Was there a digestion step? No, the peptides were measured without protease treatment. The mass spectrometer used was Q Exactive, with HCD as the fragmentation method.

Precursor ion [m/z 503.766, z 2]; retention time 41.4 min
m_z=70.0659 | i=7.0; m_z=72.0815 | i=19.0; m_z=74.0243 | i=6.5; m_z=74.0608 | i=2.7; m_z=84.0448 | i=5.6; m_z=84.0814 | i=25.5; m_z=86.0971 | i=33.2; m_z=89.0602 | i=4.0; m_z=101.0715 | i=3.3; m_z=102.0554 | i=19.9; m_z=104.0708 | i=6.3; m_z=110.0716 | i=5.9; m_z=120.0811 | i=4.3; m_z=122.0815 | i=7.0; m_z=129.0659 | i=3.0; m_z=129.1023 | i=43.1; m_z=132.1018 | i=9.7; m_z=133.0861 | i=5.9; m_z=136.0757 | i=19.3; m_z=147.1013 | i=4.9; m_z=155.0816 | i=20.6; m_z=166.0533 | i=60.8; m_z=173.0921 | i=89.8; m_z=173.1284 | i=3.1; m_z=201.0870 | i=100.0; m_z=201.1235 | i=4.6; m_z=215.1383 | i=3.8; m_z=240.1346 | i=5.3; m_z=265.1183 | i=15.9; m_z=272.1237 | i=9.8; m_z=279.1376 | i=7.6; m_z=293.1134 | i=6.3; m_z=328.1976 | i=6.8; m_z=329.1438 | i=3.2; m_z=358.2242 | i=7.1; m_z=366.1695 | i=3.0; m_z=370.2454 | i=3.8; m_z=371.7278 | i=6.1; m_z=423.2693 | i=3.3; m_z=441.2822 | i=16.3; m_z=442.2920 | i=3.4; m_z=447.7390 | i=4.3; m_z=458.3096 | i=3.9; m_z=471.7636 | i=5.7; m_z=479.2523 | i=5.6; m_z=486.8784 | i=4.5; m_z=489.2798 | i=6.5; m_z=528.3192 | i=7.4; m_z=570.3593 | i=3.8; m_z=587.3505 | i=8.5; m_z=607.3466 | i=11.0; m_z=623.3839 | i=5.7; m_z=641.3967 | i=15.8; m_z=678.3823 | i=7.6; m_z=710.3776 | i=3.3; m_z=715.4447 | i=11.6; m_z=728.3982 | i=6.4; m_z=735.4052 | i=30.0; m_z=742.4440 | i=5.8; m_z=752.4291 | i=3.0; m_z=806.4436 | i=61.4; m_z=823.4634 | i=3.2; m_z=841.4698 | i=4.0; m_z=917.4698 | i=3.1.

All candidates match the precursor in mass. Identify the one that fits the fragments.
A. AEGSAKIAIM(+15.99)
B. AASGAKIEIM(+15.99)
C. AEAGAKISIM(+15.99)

Final answer: C, AEAGAKISIM(+15.99). The number of matched b and y ions is 6 for A, 4 for B and 13 for C.

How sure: 99%
Explained peaks:
- immonium E-H2O, 84.0448
- immonium K-NH3, 84.0814
- immonium L/I, 86.0971
- internal AG-CO, 101.0715
- immonium E, 102.0554
- internal AG, 129.0659
- y1, 166.0533
- a2, 173.0921
- internal IS-CO, 173.1284
- b2, 201.0870
- internal IS, 201.1235
- y2-CH4SO, 215.1383
- b3, 272.1237
- y2, 279.1376
- internal AGAK, 328.1976
- b4, 329.1438
- y3, 366.1695
- internal GAKI, 370.2454
- prec-CH4SO²⁺, 471.7636
- y4, 479.2523
- y5, 607.3466
- y6, 678.3823
- b8-H2O, 710.3776
- b8, 728.3982
- y7, 735.4052
- y8-CH4SO, 742.4440
- y8, 806.4436
- b9-H2O, 823.4634
- b9, 841.4698
- y9-H2O, 917.4698